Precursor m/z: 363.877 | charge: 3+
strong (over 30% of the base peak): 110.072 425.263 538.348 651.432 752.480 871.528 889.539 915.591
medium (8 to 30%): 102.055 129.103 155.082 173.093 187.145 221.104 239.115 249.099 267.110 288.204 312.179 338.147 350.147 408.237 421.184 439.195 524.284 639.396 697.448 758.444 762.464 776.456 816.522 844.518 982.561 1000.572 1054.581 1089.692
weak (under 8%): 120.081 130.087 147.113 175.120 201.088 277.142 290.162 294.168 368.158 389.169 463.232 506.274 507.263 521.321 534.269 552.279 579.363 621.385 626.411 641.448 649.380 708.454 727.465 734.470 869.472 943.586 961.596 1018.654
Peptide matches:
1. AEHTLLHRL [0.99]
Mods: none
Elemental formula: C48H80N16O13
Backbone bonds with an ion: 6 of 8
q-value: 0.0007
Protein: 3'-5' exoribonuclease HELZ2 (HELZ2, Q9BYK8)
Position in protein: 959-967
Organism: Homo sapiens
Order taken from the database: A1-E2, R8-L9
Ions assigned: {"102.055": "Imm-E", "110.072": "Imm-H", "173.093": "a2", "201.088": "b2", "221.104": "internal HT-H2O", "239.115": "internal HT", "249.099": "internal EH-H2O", "267.110": "internal EH", "288.204": "y2", "294.168": "internal HR", "338.147": "b3", "350.147": "internal EHT-H2O", "368.158": "internal EHT", "408.237": "y3-NH3", "421.184": "b4-H2O", "425.263": "y3", "439.195": "b4", "521.321": "y4-NH3", "524.284": "a5", "534.269": "b5-H2O", "538.348": "y4", "552.279": "b5", "651.432": "y5", "734.470": "y6-H2O", "752.480": "y6", "871.528": "y7-H2O", "889.539": "y7", "1000.572": "y8-H2O"}

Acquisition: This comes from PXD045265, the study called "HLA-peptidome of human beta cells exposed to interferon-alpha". Sample: Homo sapiens. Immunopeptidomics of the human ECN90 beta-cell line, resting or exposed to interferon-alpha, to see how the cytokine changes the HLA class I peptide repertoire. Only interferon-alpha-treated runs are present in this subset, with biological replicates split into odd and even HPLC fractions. The workflow contained no protease digestion step. Note that the instrument was Q Exactive HF.